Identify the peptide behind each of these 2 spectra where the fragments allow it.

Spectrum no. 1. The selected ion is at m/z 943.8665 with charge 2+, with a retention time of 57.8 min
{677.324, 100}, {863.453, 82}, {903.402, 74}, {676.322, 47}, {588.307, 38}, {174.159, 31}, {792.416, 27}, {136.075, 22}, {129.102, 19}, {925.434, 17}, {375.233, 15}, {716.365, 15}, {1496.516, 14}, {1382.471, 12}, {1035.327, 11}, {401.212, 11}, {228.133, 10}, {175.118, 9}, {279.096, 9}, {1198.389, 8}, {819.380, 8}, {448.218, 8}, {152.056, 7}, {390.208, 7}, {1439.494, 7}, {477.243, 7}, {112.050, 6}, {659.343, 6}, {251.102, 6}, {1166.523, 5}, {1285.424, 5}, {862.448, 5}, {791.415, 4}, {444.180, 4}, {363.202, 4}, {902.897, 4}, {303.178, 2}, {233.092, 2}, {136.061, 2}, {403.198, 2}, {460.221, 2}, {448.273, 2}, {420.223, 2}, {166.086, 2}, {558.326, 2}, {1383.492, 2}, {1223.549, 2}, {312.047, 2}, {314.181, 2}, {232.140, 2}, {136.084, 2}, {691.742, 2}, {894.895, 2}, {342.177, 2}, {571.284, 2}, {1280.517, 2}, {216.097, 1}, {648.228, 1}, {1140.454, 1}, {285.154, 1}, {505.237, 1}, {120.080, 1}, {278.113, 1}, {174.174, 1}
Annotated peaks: nothing assigned
Proposed sequence: no reliable match

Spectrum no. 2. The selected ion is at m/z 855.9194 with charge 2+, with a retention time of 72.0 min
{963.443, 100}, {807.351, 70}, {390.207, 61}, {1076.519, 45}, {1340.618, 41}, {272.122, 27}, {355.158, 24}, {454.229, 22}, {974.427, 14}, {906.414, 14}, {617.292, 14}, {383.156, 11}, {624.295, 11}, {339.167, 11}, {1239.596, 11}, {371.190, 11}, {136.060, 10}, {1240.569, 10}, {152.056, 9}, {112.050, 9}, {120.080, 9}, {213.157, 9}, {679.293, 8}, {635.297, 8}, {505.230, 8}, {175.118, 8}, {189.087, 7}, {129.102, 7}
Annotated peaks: nothing assigned
Proposed sequence: not identified

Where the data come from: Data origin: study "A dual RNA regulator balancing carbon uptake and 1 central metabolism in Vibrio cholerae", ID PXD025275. This one is from Vibrio cholerae O1 biovar El Tor str. N16961. Anti-FLAG co-immunoprecipitation from mid-log LB cultures; SP3 cleanup, reduction, alkylation, trypsin digestion; nanoLC on Acclaim PepMap C18 (50 cm) coupled to Q Exactive Plus; Proteome Discoverer SequestHT search. Conditions of this sample: material: cell lysate immunoprecipitate; genotype: wild type with SPA-tagged vcdP over-expression plasmid; treatment: anti-FLAG pull-down; medium: LB; time: mid-log phase. Protease for the digest: trypsin. Precursors were fragmented using HCD; instrument: Q Exactive Plus.